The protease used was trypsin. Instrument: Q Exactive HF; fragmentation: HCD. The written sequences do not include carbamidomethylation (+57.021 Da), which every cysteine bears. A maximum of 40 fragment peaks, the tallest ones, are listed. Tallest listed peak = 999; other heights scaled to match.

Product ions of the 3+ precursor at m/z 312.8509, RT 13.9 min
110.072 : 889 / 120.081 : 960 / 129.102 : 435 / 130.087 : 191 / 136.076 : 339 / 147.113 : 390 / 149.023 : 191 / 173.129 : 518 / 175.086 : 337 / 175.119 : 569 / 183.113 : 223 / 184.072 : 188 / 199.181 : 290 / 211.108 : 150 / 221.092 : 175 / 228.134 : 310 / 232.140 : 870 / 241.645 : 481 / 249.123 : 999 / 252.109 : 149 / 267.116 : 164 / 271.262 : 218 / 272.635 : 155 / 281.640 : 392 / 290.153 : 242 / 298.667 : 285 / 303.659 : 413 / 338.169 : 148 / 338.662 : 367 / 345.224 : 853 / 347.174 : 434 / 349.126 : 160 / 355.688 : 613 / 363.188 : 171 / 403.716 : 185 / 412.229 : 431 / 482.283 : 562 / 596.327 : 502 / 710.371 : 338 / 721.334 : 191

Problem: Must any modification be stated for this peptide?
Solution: No, nothing to report.

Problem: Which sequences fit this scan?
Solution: ILNNHIGR (prob. 99%)

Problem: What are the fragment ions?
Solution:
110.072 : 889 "H immonium" / 120.081 : 960 "?" / 129.102 : 435 "?" / 130.087 : 191 "?" / 136.076 : 339 "?" / 147.113 : 390 "?" / 149.023 : 191 "?" / 173.129 : 518 "?" / 175.086 : 337 "?" / 175.119 : 569 "y1+" / 183.113 : 223 "?" / 184.072 : 188 "?" / 199.181 : 290 "a2+" / 211.108 : 150 "?" / 221.092 : 175 "?" / 228.134 : 310 "int. LN" / 232.140 : 870 "y2+" / 241.645 : 481 "y4++" / 249.123 : 999 "?" / 252.109 : 149 "int. NH" / 267.116 : 164 "?" / 271.262 : 218 "?" / 272.635 : 155 "?" / 281.640 : 392 "?" / 290.153 : 242 "y5-NH3++" / 298.667 : 285 "y5++" / 303.659 : 413 "?" / 338.169 : 148 "?" / 338.662 : 367 "?" / 345.224 : 853 "y3+" / 347.174 : 434 "y6-NH3++" / 349.126 : 160 "?" / 355.688 : 613 "y6++" / 363.188 : 171 "?" / 403.716 : 185 "y7-NH3++" / 412.229 : 431 "y7++" / 482.283 : 562 "y4+" / 596.327 : 502 "y5+" / 710.371 : 338 "y6+" / 721.334 : 191 "?"